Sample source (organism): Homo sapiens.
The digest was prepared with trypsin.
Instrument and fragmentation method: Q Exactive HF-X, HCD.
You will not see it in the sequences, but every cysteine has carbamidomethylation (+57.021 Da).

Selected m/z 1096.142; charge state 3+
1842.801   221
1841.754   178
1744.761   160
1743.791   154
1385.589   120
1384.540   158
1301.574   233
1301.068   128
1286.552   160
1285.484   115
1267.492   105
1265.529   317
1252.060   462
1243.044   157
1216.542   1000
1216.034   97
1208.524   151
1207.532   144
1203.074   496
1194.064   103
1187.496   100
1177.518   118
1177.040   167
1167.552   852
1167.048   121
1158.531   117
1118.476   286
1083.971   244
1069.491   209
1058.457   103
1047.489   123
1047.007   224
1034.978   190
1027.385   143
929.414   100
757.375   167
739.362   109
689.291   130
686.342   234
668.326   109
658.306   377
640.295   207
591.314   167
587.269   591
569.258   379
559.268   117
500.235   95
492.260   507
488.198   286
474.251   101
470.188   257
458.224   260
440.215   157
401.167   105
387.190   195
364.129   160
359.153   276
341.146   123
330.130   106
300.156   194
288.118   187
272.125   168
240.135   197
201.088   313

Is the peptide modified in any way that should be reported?
Yes, phosphorylation on S11, phosphorylation on S25 and a SILAC label on K29.

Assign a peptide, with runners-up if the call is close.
{"VSAEAEVAPVS[+79.9663]PEVTQEVVEEHCAS[+79.9663]PEDK[+4.0251]": "99%"}

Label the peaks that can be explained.
492.260 y4+ | 330.130 y5++ +S[+79.9663] | 1027.385 y8+ +HCA | 1285.484 y10+ +EE | 1384.540 y11+ +V | 1841.754 y15+ | 1083.971 y18++ +PEV | 1265.529 y21++ +PVS[+79.9663] | 1301.068 y22++ +A | 387.190 b4+ | 458.224 b5+ +A | 587.269 b6+ +E | 686.342 b7+ +V | 757.375 b8+ +A | 474.251 y4-H2O+ | 929.414 y8-H3PO4+ | 1058.457 y9-H3PO4+ | 1187.496 y10-H3PO4+ | 1286.552 y11-H3PO4+ | 1743.791 y15-H3PO4+ | 1034.978 y18-H3PO4++ | 1118.476 y19-H3PO4++ | 1216.542 y21-H3PO4++ | 1252.060 y22-H3PO4++ | 1301.574 y23-H3PO4++ | 240.135 b3-H2O+ | 440.215 b5-H2O+ | 569.258 b6-H2O+ | 668.326 b7-H2O+ | 739.362 b8-H2O+ | 201.088 internal AE | 272.125 internal AEA | 288.118 internal SAE | 300.156 internal AEV | 364.129 internal PVS[+79.9663] | 401.167 internal AEAE | 689.291 internal PVS[+79.9663]PEV

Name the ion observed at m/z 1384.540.
Identity of m/z 1384.540: y11+ - the last 11 residues (VEEHCASPEDK), charge 1+.

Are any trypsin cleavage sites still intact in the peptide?
No site was missed.